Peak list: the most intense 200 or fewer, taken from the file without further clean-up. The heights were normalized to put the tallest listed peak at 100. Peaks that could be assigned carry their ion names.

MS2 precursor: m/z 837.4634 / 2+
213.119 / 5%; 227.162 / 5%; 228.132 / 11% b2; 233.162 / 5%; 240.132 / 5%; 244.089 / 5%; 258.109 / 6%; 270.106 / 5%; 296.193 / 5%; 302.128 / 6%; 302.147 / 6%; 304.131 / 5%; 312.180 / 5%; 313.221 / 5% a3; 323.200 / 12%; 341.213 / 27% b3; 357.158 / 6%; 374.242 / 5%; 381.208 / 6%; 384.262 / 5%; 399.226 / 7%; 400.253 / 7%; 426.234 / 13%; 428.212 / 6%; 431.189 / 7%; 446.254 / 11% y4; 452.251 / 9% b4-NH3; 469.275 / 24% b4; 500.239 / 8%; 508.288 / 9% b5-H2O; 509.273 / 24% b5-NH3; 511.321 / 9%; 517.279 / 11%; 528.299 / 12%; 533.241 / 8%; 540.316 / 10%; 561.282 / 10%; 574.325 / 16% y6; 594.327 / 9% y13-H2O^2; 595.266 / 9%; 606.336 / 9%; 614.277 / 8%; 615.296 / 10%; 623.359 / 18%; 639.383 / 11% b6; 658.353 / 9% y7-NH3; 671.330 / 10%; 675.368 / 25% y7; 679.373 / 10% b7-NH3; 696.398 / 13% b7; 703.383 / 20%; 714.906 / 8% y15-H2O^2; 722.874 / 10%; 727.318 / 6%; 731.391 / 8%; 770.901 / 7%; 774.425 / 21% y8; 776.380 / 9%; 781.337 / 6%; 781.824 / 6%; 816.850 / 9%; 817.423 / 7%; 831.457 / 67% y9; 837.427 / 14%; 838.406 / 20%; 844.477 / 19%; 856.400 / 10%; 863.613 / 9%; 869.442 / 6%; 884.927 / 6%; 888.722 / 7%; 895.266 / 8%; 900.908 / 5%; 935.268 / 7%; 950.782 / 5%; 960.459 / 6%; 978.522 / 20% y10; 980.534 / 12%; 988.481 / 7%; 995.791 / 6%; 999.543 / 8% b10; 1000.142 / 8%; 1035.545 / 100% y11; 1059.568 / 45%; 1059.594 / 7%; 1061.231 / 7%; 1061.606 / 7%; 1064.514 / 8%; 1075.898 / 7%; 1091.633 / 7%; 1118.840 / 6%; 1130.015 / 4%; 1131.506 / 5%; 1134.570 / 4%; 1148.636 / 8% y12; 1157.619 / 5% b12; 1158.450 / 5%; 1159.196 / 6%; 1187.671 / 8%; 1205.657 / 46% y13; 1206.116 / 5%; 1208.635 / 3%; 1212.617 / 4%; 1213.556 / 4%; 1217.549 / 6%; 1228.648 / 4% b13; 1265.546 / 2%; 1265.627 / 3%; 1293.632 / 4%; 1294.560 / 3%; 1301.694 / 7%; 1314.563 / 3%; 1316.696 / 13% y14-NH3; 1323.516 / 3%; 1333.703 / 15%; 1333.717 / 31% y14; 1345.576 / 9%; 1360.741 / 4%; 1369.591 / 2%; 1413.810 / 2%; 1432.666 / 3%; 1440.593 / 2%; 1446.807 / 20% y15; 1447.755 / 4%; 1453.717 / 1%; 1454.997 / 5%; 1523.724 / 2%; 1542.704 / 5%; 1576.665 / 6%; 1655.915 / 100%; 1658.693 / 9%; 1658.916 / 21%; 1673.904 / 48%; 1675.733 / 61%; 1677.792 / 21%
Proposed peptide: QVLQGLGFGVTGALDAK
How sure: confident, 99%
PTMs: none | Formula: C75H124N20O23 | Calculated monoisotopic mass: 1672.9148 Da | Precursor mass error: -1.5 ppm | Explained intensity: 36% | Neutral mass: 1672.912 Da | Order not shown by the fragments: Q1-V2, L14-K17

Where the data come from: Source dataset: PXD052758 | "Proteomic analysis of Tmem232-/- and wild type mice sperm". The sample under study is from Mus musculus. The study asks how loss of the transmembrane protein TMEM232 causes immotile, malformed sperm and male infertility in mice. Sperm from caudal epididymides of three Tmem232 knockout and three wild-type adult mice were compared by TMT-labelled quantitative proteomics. Conditions of this sample: material: sperm from caudal epididymis; time: 8 weeks old; multiplexed genotypes: Tmem232 knockout and wild type. The digest was prepared with trypsin. Analysis was carried out on timsTOF Pro. Fragments with a clear isotope pattern were recalculated as singly charged ions.